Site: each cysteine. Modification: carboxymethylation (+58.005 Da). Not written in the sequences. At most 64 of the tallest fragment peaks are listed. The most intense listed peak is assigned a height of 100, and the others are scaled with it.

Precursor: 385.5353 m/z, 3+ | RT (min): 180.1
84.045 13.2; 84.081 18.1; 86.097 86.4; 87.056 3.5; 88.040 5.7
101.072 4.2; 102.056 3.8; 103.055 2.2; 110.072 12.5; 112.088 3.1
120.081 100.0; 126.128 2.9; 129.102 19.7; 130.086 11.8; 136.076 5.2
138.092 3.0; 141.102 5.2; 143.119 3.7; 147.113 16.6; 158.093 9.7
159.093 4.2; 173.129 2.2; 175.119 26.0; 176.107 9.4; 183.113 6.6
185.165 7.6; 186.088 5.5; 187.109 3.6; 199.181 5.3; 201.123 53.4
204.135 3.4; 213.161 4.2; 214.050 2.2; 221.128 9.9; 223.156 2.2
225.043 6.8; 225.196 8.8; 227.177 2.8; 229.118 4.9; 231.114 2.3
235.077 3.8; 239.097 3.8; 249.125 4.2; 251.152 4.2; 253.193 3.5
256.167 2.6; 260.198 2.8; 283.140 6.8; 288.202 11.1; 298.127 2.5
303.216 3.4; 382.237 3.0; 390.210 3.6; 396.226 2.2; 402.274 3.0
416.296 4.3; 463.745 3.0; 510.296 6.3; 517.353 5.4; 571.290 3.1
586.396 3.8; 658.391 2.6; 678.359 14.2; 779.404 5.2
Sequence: DLFTCTIKR [0.99]
Modified residues: only the fixed ones | Formula: C50H83N13O16S | Error: +3.4 ppm | Explained intensity: 59% | Order not shown by the fragments: D1-L2
Peak identities: 84.081 (immonium K-NH3), 86.097 (immonium L/I), 88.040 (a1), 112.088 (immonium R-NH3), 120.081 (immonium F), 158.093 (y1-NH3), 175.119 (y1), 201.123 (a2), 221.128 (int. FT-CO), 229.118 (b2), 231.114 (int. FT-H2O), 249.125 (int. FT), 303.216 (y2), 390.210 (y6^2), 416.296 (y3), 463.745 (y7^2), 517.353 (y4), 678.359 (y5), 779.404 (y6)

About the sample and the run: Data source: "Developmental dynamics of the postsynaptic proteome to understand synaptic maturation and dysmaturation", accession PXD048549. Species listed for the study: Callithrix jacchus and Mus musculus. Sample details: health: normal; time: adult; extract: postsynaptic density fraction. Proteolytic enzyme: trypsin. Acquired on Q Exactive HF-X with HCD.